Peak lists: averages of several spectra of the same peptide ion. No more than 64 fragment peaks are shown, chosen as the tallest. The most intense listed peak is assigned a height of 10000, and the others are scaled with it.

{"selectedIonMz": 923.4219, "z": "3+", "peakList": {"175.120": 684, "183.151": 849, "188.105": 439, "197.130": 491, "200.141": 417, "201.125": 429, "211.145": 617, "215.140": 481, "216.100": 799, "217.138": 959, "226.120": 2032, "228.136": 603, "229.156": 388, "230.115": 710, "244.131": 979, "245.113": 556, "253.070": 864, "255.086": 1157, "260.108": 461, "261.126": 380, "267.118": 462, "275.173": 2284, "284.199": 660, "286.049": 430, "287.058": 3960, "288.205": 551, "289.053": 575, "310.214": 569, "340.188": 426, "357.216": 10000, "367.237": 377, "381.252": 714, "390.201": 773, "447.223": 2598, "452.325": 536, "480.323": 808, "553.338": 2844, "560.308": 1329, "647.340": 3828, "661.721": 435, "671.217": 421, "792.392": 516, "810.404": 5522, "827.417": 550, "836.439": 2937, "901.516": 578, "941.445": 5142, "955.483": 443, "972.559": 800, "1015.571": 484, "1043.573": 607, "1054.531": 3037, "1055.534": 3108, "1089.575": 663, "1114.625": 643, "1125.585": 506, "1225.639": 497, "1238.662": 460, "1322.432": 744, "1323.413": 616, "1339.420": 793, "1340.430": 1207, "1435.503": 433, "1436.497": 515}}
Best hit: EIRNTC(cam)TYC(cam)SVGCGLLMYSLGDGAK [90%]
PTMs: carbamidomethylation on C6 and carbamidomethylation on C9 | Organism: Escherichia coli | Order not fixed by the main ion series: E1-L15, G23-K25
Fragment assignments: y2-H2O 200.141 | y2-NH3 201.125 | a2 215.140 | internal SVG-H2O 226.120 | internal SVG 244.131 | internal VGC 260.108 | y3 275.173 | internal GLL 284.199 | y4 390.201 | y5 447.223 | y6 560.308 | y7 647.340 | y8-H2O 792.392 | y8 810.404 | y9 941.445 | y10 1054.531 | y10 isotope 1055.534

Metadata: Organism: Escherichia coli. Spectra were acquired by HCD fragmentation.